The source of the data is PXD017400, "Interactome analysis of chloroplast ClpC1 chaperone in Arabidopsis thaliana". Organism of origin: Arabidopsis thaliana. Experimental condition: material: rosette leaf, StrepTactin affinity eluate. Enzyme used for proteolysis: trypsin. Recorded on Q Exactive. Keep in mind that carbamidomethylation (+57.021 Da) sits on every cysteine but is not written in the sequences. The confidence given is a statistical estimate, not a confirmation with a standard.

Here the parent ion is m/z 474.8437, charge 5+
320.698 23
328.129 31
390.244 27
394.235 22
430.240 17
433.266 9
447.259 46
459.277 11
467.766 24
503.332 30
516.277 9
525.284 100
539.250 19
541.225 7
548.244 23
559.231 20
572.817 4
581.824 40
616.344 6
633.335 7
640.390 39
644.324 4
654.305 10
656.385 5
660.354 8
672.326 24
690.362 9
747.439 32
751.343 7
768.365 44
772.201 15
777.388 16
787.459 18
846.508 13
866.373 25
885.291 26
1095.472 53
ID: TQTTHAQPDDLIDFFHLKSR (high)
Mods: none | Molecular formula: C105H160N30O33 | Error: +2.4 ppm | Intensity explained: 56% | Backbone bonds with an ion: 9 of 19 | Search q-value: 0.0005
What each peak is: {"390.244": "y3", "503.332": "y4", "640.390": "y5", "320.698": "y5(2+)", "787.459": "y6", "394.235": "y6(2+)", "467.766": "y7(2+)", "525.284": "y8(2+)", "581.824": "y9(2+)", "768.365": "b7", "1095.472": "b10", "548.244": "b10(2+)", "516.277": "y8-H2O(2+)", "572.817": "y9-H2O(2+)", "751.343": "b7-NH3"}